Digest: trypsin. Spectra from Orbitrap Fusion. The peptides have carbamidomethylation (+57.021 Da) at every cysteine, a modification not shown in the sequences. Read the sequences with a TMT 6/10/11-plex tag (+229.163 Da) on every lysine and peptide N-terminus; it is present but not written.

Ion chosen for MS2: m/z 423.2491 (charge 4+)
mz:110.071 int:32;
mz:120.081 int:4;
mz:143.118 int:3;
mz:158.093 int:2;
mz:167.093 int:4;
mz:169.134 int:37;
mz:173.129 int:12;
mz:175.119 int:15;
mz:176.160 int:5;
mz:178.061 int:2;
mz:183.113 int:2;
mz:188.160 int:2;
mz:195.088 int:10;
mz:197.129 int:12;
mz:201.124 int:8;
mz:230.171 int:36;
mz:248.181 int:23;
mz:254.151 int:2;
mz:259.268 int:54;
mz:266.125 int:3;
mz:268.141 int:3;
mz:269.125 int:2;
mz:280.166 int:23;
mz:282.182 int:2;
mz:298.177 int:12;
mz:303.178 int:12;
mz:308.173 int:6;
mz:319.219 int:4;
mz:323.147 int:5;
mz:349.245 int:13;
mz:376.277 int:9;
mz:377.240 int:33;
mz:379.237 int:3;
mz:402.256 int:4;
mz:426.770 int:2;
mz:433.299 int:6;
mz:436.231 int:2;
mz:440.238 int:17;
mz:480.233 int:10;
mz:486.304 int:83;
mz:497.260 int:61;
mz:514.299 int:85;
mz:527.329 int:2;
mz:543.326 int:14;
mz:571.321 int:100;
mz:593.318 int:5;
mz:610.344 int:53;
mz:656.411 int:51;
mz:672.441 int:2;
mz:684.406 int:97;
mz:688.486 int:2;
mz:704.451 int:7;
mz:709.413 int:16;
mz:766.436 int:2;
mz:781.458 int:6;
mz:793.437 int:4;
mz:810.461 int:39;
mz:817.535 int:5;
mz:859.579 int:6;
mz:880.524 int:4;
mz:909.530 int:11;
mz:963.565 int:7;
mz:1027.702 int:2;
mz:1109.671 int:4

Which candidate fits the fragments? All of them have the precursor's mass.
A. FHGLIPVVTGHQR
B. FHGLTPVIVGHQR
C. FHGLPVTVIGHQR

C: FHGLPVTVIGHQR. Ion types: b and y; matched: 8 for A, 9 for B and 14 for C.

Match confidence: high, 99%
Matched peaks:
ion	m/z
b3	571.321
b4	684.406
b2	514.299
a2	486.304
y4	497.260
y5	610.344
a4	656.411
y7	810.461
internal-PV-CO	169.134
cleaved tag	230.171
b1	377.240
Imm-H	110.071
internal-PVT-H2O	280.166
y3	440.238
y6	709.413
y1	175.119
a3	543.326
a1	349.245
internal-PVT	298.177
internal-PV	197.129
y2	303.178
internal-VT-CO	173.129
y8	909.530
internal-HG	195.088
y4-NH3	480.233
internal-VT	201.124
b7-H2O	963.565
internal-HGL	308.173
b5	781.458
y5-NH3	593.318
internal-GHQ	323.147
y7-NH3	793.437
b6	880.524
internal-HG-CO	167.093
Imm-F	120.081
internal-HQ	266.125
internal-IGHQ	436.231
internal-VT-H2O	183.113
y1-NH3	158.093